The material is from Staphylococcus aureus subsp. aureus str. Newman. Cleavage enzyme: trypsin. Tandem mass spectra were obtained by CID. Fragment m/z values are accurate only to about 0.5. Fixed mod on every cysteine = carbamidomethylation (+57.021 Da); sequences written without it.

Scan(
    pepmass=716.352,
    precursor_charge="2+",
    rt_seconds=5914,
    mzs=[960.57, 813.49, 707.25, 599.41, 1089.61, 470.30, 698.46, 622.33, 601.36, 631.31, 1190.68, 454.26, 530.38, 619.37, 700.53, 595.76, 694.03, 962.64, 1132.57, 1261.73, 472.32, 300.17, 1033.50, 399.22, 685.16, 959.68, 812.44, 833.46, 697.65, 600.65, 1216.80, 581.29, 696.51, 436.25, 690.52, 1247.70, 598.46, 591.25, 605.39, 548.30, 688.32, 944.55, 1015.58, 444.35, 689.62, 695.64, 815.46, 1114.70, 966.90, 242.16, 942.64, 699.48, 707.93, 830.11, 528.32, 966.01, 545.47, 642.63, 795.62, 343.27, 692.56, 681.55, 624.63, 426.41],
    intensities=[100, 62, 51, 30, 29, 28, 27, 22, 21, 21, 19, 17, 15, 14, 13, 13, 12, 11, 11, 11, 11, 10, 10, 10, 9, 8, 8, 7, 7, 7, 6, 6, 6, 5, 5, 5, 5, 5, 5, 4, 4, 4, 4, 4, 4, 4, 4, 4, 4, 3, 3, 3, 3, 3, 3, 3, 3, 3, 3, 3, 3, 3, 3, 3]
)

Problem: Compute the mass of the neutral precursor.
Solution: (m/z − 1.00728) × 2 = 1430.689 Da.

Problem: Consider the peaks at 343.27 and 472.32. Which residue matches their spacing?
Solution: A residue mass of 129.04, that of glutamate (E), matches the observed gap of 129.05.

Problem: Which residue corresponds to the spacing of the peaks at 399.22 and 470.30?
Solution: The step is 71.08; alanine (A) has residue mass 71.04 and matches it.

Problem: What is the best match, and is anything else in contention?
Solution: GIATEFVDEAVDR[+10.0083]
Confidence: 99%

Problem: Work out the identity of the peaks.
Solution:
960.57 y8
813.49 y7
707.25 precursor-18^2
599.41 y5
1089.61 y9
470.30 y4
622.33 y11-18^2
601.36 b6-18
631.31 y11^2
1190.68 y10
454.26 b5-18
619.37 b6
700.53 b7-18
595.76 y10^2
962.64 b9
1132.57 b11
1261.73 y11
472.32 b5
300.17 y2
1033.50 b10
399.22 y3
833.46 b8
581.29 y5-18
696.51 y6-18
690.52 a7
1247.70 b12
944.55 b9-18
1015.58 b10-18
444.35 a5
815.46 b8-18
1114.70 b11-18
242.16 b3
942.64 y8-18
545.47 y9^2
343.27 b4

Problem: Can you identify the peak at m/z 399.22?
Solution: The peak at m/z 399.22 belongs to y3, i.e. the last 3 residues (VDR), charge 1+.

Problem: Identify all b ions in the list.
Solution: b3, b4, b5, b6, b8, b9, b10, b11 and b12.

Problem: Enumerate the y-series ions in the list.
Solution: y2, y3, y4, y5, y7, y8, y9, y10 and y11.

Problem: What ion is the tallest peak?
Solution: m/z 960.57: y8, the last 8 residues (FVDEAVDR), charge 1+.